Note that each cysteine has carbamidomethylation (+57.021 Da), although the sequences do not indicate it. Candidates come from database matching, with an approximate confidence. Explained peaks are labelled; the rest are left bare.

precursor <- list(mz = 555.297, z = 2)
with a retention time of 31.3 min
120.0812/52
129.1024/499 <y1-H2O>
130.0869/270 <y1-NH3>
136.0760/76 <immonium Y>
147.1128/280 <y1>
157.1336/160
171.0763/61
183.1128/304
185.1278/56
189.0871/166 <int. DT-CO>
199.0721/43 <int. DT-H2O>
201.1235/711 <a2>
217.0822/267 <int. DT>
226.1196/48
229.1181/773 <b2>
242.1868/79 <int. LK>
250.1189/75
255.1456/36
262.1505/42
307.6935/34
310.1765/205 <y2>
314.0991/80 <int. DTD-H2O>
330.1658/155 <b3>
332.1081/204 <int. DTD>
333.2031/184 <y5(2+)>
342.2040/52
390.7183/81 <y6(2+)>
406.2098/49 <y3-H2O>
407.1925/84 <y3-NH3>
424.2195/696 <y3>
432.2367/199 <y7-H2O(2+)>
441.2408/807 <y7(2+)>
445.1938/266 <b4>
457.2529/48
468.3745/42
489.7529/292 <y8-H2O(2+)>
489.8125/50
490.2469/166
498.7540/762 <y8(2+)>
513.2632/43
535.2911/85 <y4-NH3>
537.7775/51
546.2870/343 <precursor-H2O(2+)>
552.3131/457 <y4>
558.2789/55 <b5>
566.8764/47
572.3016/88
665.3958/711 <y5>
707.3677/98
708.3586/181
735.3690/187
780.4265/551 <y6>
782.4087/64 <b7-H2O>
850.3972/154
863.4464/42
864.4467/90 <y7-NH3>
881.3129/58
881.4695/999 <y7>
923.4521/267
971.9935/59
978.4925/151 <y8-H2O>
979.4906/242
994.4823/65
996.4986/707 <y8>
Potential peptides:
  LDTDLKNYK (prob. 0.99)
PTMs: none | Theoretical neutral mass: 1108.5764 Da | Protein: COP9 signalosome complex subunit 1 (GPS1, Q13098)

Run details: Origin (species): Homo sapiens. The proteins had been digested by trypsin. Fragmentation method: HCD.